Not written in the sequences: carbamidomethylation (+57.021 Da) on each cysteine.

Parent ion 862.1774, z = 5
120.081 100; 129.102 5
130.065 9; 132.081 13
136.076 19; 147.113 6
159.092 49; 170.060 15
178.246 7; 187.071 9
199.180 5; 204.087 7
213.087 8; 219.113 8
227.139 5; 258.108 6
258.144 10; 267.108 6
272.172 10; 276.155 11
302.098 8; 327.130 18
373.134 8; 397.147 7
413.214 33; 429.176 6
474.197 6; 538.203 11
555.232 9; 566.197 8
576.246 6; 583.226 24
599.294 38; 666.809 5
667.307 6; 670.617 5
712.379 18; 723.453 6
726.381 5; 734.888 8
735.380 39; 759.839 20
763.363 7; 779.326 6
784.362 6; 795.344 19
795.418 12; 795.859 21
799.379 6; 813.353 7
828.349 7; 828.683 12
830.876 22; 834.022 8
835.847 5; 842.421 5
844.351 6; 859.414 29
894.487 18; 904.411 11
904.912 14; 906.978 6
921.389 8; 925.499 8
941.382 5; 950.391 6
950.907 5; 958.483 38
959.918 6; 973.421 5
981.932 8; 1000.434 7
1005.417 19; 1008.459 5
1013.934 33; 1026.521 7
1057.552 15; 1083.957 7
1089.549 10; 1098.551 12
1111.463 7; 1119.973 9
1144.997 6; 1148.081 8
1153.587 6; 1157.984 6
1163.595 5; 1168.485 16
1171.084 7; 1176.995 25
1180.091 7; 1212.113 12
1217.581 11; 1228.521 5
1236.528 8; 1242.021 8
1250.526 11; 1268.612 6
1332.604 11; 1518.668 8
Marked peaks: 120.081 imm. F; 159.092 imm. W; 958.483 y7+; 599.294 y4+; 413.214 y3+; 1013.934 b16++; 859.414 y6+; 1176.995 b19++; 583.226 b5+; 830.876 y14++; 759.839 y12++; 1005.417 b16-NH3++; 712.379 y5+; 894.487 y7-CH4SO+; 327.130 int PDN; 1168.485 b19-NH3++; 1057.552 y8+; 904.912 y15++ iso1; 795.418 y6-CH4SO+; 1332.604 y10+; 276.155 y2+; 1250.526 b20++; 904.411 y15++; 1217.581 y9+; 258.144 y2-H2O+; 1119.973 b18++; 555.232 a5+; 187.071 int GE; 1242.021 b20-NH3++; 1518.668 y12+; 213.087 int PD; 219.113 int FA; 834.022 b20+++; 302.098 int GED; 373.134 int AGED; 1111.463 b18-NH3++; 397.147 int SDGH; 1083.957 y18-NH3++; 667.307 y10++ iso1; 267.108 int HE; 474.197 int PDNF; 1153.587 y9-CH4SO+; 1268.612 y10-CH4SO+; 258.108 int AGE; 147.113 y1+; 844.351 b13++; 129.102 y1-H2O+; 666.809 y10++; 835.847 b13-NH3++
Matches:
  WSDGHPM(ox)QFENWRPNQPDNFFAAGEDCVVM(ox)IWHEK [very high]
Modifications: oxidation on M7 and oxidation on M30; Molecular formula: C192H264N52O57S3; Precursor mass error: -0.3 ppm; Matched intensity: 63%; Bonds covered: 18 of 34; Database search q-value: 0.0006; Source protein: Aggrecan core protein (ACAN, P16112); Neutral mass: 4305.851 Da; Order not fixed by the main ion series: W1-H5, P6-R13, P14-Q16, P17-D18, G24-E25

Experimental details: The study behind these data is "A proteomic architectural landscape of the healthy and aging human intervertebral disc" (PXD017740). In terms of species, the sample is from Homo sapiens. Sample conditions: material: intervertebral disc; extract: 4M guanidine hydrochloride extract, tryptic peptides; fraction: high pH reversed-phase fraction 2. The proteins had been digested by trypsin. Instrument = Orbitrap Fusion Lumos; fragmentation = HCD.